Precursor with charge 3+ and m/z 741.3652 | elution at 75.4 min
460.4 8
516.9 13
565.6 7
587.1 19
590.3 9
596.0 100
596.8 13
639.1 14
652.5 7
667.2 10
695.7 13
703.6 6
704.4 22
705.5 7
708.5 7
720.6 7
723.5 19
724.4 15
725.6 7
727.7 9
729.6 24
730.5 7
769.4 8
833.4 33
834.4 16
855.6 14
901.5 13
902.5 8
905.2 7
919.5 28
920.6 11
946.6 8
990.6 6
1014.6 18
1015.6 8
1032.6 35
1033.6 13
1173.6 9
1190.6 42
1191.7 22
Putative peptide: QVVSVATAM(diox)IPFLENDDANR (prob. 35%); else anything else (prob. 65%)
Measured neutral mass: 2221.074 Da
Fragment assignments:
  460.4 b9++
  516.9 b10++
  565.6 b11++
  590.3 y5
  596.0 y10++
  639.1 b12++
  652.5 y11++
  695.7 b13++
  704.4 y6
  705.5 y6 isotope
  769.4 y13++
  833.4 y7
  834.4 y7 isotope
  855.6 y15++
  901.5 b9-H2O
  902.5 b9-H2O isotope
  905.2 y16++
  919.5 b9
  920.6 b9 isotope
  946.6 y8
  1014.6 b10-H2O
  1032.6 b10
  1033.6 b10 isotope
  1190.6 y10
  1191.7 y10 isotope

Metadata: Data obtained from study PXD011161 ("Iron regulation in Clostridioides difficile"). Sample organism: Clostridioides difficile 050-P50-2011. Conditions of this sample: material: cells (cytoplasmic proteome); genotype: wild type; treatment: high iron; dose: 15 µM iron; time: exponential growth phase; medium: Clostridium difficile minimal medium (CDMM). Digestion: trypsin. The instrument in this experiment was LTQ Orbitrap Elite; ions were fragmented by CID. Expect fragment mass errors of up to 0.5 m/z.